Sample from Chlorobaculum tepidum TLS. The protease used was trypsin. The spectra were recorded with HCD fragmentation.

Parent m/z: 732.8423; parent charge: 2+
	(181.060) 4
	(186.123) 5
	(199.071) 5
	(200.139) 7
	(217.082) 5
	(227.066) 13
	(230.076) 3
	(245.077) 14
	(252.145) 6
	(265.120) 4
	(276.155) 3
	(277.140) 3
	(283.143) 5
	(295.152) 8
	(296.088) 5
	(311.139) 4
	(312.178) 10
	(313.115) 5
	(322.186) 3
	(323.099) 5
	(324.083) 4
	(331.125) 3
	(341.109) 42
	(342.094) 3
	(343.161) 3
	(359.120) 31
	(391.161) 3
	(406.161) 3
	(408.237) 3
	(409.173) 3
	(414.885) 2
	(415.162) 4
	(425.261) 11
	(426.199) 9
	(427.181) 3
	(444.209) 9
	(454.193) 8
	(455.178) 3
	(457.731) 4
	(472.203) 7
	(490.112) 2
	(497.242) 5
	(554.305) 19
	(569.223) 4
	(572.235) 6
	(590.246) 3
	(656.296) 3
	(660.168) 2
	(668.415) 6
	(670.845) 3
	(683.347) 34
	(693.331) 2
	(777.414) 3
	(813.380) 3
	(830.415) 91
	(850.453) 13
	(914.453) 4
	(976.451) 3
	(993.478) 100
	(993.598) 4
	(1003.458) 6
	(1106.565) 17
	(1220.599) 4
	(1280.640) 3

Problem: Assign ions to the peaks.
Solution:
mz,ion
993.478,y7
830.415,y6
341.109,b3-H2O
683.347,y5
359.120,b3
554.305,y4
1106.565,y8
245.077,b2
227.066,b2-H2O
425.261,y3
312.178,y2
444.209,a4
454.193,b4-H2O
295.152,y2-NH3
472.203,b4
217.082,a2
283.143,internal YF-CO
497.242,y7^2+
569.223,internal YFEE
1220.599,y9
311.139,internal YF
455.178,b4-NH3
230.076,internal DN
342.094,b3-NH3
976.451,y7-NH3
408.237,y3-NH3
331.125,a3
406.161,internal FEE
343.161,internal DNL

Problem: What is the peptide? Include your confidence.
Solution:
1) EDNLYFEEIHR - 99%

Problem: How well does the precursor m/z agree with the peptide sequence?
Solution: The error is +1.3 ppm, given a calculated m/z of 732.8413.

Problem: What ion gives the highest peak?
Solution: That's y7 at m/z 993.478, in other words the last 7 residues (YFEEIHR), charge 1+.

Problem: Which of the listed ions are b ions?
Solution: b2, b3 and b4.